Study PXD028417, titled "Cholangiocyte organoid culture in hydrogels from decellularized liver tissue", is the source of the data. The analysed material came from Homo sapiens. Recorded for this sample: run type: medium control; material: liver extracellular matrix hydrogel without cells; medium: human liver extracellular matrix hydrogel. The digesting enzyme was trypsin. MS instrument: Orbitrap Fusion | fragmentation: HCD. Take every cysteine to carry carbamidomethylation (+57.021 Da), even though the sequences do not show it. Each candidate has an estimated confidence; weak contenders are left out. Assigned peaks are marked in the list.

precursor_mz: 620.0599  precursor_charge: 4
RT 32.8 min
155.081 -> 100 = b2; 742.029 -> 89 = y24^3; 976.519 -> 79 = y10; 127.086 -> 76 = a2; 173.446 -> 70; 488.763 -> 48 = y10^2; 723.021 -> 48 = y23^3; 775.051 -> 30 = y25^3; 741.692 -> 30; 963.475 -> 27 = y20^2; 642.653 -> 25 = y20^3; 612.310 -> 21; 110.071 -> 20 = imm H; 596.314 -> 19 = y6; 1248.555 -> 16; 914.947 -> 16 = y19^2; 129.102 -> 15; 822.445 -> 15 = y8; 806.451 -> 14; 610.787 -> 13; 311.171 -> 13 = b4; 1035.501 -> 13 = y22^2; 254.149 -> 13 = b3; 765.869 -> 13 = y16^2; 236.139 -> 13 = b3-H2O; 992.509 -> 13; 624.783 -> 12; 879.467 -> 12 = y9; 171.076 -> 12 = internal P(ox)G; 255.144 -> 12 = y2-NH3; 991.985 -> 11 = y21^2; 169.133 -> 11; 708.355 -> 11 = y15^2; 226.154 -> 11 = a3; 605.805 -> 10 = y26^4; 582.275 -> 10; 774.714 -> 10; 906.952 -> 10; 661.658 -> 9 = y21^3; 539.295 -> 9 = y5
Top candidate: GPVGPSGPP(ox)GKDGTSGHPGP(ox)IGPP(ox)GPR - 35% / GPVGPSGPP(ox)GKDGTSGHP(ox)GPIGPP(ox)GPR - 25%